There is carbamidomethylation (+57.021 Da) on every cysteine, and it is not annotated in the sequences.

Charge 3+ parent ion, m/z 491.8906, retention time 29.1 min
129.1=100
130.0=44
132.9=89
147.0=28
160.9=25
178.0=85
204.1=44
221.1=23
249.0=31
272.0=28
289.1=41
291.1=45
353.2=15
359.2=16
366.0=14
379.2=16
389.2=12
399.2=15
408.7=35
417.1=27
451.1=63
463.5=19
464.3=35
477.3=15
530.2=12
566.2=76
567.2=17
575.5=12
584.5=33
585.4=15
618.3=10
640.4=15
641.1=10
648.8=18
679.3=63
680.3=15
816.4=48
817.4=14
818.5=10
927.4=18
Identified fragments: 147.0: y1 +K, 204.1: y2 +G, 291.1: y3 +S, 451.1: y4 +C, 566.2: y5 +D, 679.3: y6 +I, 816.4: y7 +H, 408.7: y7²⁺, 353.2: y9³⁺ +IQ, 289.1: b2 +CQ, 417.1: b3 +Q, 530.2: b4 +I, 129.1: y1-H2O, 927.4: y8-NH3, 272.0: b2-NH3, 399.2: b3-H2O, 640.4: b5-H2O, 132.9: a1, 389.2: a3 or b6-H2O²⁺, 648.8: y11-NH3²⁺ or y11-H2O²⁺, 567.2: y5 M+1, 680.3: y6 M+1, 817.4: y7 M+1
First choice: CQQIQHIDCSGK [99%]
Calculated mass: 1472.6500 Da
Mass error: -0.0 ppm
Protein's organism: Danio rerio
Neutral mass: 1472.650 Da
Residues the ladder does not order: C1-Q2

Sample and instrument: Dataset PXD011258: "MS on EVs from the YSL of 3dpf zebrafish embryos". Biological source: Danio rerio. Peptides were generated by digestion with trypsin. The instrument in this experiment was LTQ Orbitrap; ions were fragmented by HCD. Expect fragment mass errors of up to 0.5 m/z.